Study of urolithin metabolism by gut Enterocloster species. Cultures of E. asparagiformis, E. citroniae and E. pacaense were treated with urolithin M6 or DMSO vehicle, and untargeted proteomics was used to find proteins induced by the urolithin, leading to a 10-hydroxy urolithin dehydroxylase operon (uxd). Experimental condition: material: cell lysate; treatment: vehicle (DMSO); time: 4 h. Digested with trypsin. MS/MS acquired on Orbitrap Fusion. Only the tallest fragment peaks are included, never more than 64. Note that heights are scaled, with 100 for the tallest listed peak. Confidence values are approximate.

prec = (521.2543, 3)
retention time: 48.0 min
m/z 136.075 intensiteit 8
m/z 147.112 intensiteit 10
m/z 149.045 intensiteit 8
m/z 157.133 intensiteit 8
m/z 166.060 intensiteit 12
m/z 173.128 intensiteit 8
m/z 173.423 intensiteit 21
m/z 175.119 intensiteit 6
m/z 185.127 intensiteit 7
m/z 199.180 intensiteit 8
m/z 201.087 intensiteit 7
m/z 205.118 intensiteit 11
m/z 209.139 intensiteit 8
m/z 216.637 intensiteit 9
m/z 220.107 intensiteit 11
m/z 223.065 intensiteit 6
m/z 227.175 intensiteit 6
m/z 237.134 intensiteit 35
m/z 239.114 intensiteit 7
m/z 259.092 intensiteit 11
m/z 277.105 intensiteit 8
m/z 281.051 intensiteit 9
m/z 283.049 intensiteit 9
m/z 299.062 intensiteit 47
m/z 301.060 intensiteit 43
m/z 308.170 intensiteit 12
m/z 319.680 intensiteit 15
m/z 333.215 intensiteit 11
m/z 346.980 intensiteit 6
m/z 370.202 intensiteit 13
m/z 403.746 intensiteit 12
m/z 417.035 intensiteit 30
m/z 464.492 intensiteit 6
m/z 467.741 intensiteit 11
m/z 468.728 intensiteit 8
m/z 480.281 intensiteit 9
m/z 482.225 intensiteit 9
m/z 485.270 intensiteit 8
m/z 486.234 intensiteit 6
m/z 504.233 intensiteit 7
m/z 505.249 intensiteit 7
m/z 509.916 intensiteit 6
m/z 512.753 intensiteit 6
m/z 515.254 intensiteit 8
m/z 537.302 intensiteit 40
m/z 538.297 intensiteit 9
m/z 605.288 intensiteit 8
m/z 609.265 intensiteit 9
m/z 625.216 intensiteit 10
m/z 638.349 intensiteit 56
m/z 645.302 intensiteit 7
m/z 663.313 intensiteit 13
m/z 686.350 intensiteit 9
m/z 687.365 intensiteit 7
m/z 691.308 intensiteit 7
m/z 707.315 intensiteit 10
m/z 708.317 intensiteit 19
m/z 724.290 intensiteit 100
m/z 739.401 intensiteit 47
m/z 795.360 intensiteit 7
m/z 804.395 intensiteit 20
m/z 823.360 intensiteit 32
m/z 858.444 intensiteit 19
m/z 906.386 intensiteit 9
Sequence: VHAEDGDVTTGFK(cm)K
Estimated confidence: 45%
Other possibilities: VHAEDGDVTTGFKK(cm) (30%); other (25%)
These differ only in where the modification sits.
Precursor neutral mass: 1560.741 Da
Peak labels under the best match:
147.112 → y1
333.215 → y2
480.281 → y3
537.302 → y4
638.349 → y5
319.680 → y5(2+)
739.401 → y6
370.202 → y6(2+)
663.313 → y12(2+)
237.134 → b2
308.170 → b3
609.265 → b6
724.290 → b7
823.360 → b8
708.317 → b13(2+)
906.386 → b9-H2O
209.139 → a2
795.360 → a8
515.254 → p-H2O(3+)
201.087 → int AE